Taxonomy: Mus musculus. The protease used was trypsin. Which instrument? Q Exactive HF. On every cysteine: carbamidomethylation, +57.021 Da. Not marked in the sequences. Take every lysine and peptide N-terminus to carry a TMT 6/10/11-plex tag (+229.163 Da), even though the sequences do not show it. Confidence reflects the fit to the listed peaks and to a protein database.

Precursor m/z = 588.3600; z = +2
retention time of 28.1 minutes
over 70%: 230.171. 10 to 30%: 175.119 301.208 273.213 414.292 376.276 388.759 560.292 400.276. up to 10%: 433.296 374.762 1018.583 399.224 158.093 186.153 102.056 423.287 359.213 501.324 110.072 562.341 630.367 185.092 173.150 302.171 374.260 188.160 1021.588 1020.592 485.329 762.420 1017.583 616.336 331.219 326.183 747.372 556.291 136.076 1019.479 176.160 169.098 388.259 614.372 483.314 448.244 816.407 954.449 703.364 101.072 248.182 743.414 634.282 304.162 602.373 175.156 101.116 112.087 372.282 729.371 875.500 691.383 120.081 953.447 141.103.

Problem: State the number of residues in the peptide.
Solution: Number of residues: 7.

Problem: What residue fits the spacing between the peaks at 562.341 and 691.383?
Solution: The spacing comes out at 129.042. That corresponds to glutamate (E), residue mass 129.043.

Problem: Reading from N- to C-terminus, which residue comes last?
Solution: K (lysine).

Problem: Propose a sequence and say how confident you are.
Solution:
1) ALAEEGK - confident, 99%

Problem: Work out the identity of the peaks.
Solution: 102.056 -> imm(E), 230.171 -> intact tag, 273.213 -> a1, 301.208 -> b1, 376.276 -> y1, 414.292 -> b2, 433.296 -> y2, 485.329 -> b3, 562.341 -> y3, 614.372 -> b4, 691.383 -> y4, 743.414 -> b5, 762.420 -> y5, 875.500 -> y6
Looks chimeric with: MSPAMSPAR (2+), giving 175.119 -> y1, 448.244 -> b2, 616.336 -> b4, 729.371 -> y7, 747.372 -> b5, 816.407 -> y8